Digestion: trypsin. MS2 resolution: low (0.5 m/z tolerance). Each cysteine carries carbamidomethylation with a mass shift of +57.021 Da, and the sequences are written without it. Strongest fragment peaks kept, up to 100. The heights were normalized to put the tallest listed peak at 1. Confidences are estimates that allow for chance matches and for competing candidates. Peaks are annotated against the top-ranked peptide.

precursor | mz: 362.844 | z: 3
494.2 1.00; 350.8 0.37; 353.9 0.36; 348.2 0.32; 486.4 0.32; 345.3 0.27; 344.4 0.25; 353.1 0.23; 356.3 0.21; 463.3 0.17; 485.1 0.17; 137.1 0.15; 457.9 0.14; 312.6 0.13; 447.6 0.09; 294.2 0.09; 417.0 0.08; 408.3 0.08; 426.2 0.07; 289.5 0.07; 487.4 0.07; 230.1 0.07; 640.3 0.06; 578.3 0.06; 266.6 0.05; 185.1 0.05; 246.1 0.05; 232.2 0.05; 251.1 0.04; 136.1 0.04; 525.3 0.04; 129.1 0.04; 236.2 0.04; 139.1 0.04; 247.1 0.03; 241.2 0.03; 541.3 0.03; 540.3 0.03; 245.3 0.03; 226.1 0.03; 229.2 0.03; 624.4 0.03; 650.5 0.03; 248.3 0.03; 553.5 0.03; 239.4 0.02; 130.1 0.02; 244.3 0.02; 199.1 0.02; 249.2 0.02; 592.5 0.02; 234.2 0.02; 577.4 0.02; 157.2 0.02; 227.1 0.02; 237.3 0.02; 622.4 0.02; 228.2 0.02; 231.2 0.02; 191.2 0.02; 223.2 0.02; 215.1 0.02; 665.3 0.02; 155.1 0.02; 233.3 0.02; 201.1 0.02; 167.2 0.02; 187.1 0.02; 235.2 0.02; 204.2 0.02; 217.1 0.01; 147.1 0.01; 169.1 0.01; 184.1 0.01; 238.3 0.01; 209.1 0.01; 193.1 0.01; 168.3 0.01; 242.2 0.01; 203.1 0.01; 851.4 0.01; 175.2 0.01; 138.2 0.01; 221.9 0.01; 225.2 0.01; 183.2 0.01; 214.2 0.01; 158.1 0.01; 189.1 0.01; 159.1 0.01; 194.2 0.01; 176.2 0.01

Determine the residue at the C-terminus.
Arginine, i.e. R.

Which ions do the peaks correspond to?
136.1 immonium Y, 185.1 y1, 236.2 b2, 312.6 b6^2+, 348.2 y2, 353.1 y6-18^2+ or y6-17^2+, 426.2 y7^2+, 463.3 y3, 494.2 y8^2+, 578.3 y4, 624.4 b6

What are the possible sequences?
1. VK(+8)EGSDDYR(+10) (firm, 99%)

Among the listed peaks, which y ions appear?
y1, y2, y3, y4, y7 and y8.